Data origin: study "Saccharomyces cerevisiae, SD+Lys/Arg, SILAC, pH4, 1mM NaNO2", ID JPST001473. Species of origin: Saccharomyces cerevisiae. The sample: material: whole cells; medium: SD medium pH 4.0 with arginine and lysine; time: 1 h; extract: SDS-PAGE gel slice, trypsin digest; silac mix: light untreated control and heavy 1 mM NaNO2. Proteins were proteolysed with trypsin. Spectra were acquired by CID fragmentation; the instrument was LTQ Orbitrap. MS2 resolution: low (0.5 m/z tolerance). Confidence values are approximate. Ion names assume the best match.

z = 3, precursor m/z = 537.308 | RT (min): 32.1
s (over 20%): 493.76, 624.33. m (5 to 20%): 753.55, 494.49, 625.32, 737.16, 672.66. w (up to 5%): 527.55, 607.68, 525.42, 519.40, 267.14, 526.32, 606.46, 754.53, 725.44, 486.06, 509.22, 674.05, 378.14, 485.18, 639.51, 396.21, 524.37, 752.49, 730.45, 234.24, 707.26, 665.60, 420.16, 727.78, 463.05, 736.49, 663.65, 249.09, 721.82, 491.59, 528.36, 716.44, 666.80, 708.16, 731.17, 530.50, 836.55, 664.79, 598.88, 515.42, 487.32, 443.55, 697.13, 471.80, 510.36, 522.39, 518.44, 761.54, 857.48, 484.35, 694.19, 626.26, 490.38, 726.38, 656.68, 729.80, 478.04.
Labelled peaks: 639.51: y5, 753.55: y6, 493.76: y8^2, 672.66: y11^2, 737.16: y12^2, 267.14: b2, 396.21: b3, 509.22: b4, 725.44: b6, 674.05: b11^2, 730.45: b12^2, 624.33: b5 or b10^2, 510.36: b4 iso1, 726.38: b6 iso1, 754.53: y6 iso1
Interpretation: HEEIDTK[+4.0251]NLYVIK[+4.0251]
Confidence: 0.99
Modifications: a SILAC label on K7 and a SILAC label on K13 | Explained intensity: 64% | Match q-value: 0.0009